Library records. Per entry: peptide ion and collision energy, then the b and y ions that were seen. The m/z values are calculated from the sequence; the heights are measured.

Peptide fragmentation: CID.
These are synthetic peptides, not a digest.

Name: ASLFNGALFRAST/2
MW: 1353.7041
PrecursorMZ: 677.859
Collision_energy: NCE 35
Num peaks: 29
207.098 2 y2
272.160 5 b3
278.135 4 y3
383.216 1 y7^2
419.229 9 b4
434.236 68 y4
468.749 1 y9^2
533.272 18 b5
539.296 23 b10^2
542.283 9 y10^2
574.814 34 b11^2
581.304 89 y5
590.293 9 b6
598.825 18 y11^2
618.330 100 b12^2
642.341 6 y12^2
661.330 14 b7
694.388 59 y6
765.425 19 y7
774.414 21 b8
822.447 57 y8
921.483 23 b9
936.490 56 y9
1077.584 43 b10
1083.558 24 y10
1148.621 38 b11
1196.642 2 y11
1235.653 3 b12
1283.674 1 y12

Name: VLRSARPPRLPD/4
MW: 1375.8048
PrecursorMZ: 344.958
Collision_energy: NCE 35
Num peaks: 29
134.045 1 y1
185.134 2 b3^2
213.160 1 b2
228.482 1 b6^3
228.650 1 b4^2
231.098 1 y2
250.645 1 y4^2
260.833 1 b7^3
264.169 1 b5^2
284.168 1 y7^3
299.171 1 y5^2
336.858 1 y9^3
345.217 1 b9^3
347.698 1 y6^2
369.261 1 b3
382.912 6 b10^3
388.891 18 y10^3
390.746 1 b7^2
415.263 1 b11^3
426.586 100 y11^3
439.272 1 b8^2
456.293 1 b4
461.267 1 y8^2
500.283 1 y4
517.323 1 b9^2
527.330 1 b5
597.336 1 y5
683.431 1 b6
694.388 1 y6

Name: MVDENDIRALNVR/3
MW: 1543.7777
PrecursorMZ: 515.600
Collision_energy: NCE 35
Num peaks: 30
175.119 1 y1
194.619 1 y3^2
231.116 10 b2
251.161 1 y4^2
274.187 1 y2
346.143 2 b3
364.730 2 y6^2
388.230 1 y3
421.272 38 y7^2
475.186 1 b4
478.785 2 y8^2
487.224 4 b8^2
501.314 2 y4
522.743 1 b9^2
535.807 4 y9^2
572.352 1 y5
579.285 1 b10^2
589.229 1 b5
600.328 8 y10^2
636.306 1 b11^2
657.842 100 y11^2
704.256 8 b6
707.376 43 y12^2
728.453 1 y6
817.340 1 b7
841.537 1 y7
956.564 1 y8
973.441 1 b8
1044.478 1 b9
1157.562 1 b10

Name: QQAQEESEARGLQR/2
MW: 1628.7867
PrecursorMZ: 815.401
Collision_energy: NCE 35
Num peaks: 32
303.178 5 y2
328.162 9 b3
415.236 4 y7^2
416.262 11 y3
456.220 6 b4
458.752 26 y8^2
473.283 48 y4
523.273 33 y9^2
585.263 10 b5
587.794 7 y10^2
607.773 5 b11^2
629.384 7 y5
651.823 11 y11^2
664.315 3 b12^2
687.342 30 y12^2
700.421 100 y6
714.305 18 b6
728.345 8 b13^2
751.371 35 y13^2
801.337 2 b7
829.464 3 y7
916.496 46 y8
930.380 7 b8
1001.417 3 b9
1045.538 14 y9
1157.518 47 b10
1174.581 8 y10
1302.640 2 y11
1327.624 1 b12
1373.677 5 y12
1455.682 35 b13
1501.735 1 y13

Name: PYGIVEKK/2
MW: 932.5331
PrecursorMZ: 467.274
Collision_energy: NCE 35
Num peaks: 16
147.113 5 y1
252.163 1 y4^2
261.123 22 b2
275.208 41 y2
318.145 11 b3
337.216 2 y6^2
404.250 9 y3
418.747 4 y7^2
431.229 18 b4
503.319 23 y4
530.297 8 b5
616.403 5 y5
659.340 51 b6
673.424 100 y6
787.435 19 b7
836.488 24 y7

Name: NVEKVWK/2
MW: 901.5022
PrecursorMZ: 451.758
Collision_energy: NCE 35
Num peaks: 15
147.113 4 y1
214.119 18 b2
280.681 1 y4^2
333.192 14 y2
343.161 7 b3
345.203 1 y5^2
378.706 1 b6^2
394.737 17 y6^2
432.261 12 y3
471.256 1 b4
560.355 14 y4
570.325 8 b5
689.398 100 y5
756.404 12 b6
788.466 2 y6

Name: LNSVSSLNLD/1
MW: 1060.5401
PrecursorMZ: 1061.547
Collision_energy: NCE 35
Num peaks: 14
315.166 1 b3
361.172 1 y3
414.235 1 b4
474.256 3 y4
501.267 1 b5
561.288 5 y5
588.299 6 b6
648.320 29 y6
701.383 15 b7
747.388 5 y7
815.426 26 b8
834.420 11 y8
928.510 100 b9
948.463 2 y9

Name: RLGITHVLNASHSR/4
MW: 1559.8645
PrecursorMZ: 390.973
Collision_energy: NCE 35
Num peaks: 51
164.111 1 b3^2
175.119 8 y1
186.431 4 y5^3
200.109 26 y3^2
224.446 1 y6^3
243.625 16 y4^2
259.829 1 b7^3
262.140 49 y7^3
262.151 49 y2
270.192 5 b2
271.176 4 b5^2
279.143 6 y5^2
295.163 4 y8^3
297.524 1 b8^3
327.214 24 b3
335.538 12 b9^3
336.165 17 y6^2
339.706 100 b6^2
340.849 60 y9^3
374.532 14 y10^3
388.228 1 b11^3
389.240 1 b7^2
392.707 1 y7^2
399.210 68 y3
412.227 7 y11^3
431.234 3 y12^3
433.914 20 b12^3
440.298 39 b4
442.241 57 y8^2
445.782 18 b8^2
462.925 2 b13^3
468.928 8 y13^3
486.242 35 y4
502.804 50 b9^2
510.770 34 y9^2
538.322 84 b10^2
541.346 52 b5
557.279 21 y5
561.294 4 y10^2
581.838 10 b11^2
646.347 3 y12^2
650.368 1 b12^2
671.322 23 y6
678.405 19 b6
693.884 1 b13^2
702.889 1 y13^2
777.473 3 b7
784.406 8 y7
883.474 1 y8
890.557 1 b8
1121.581 1 y10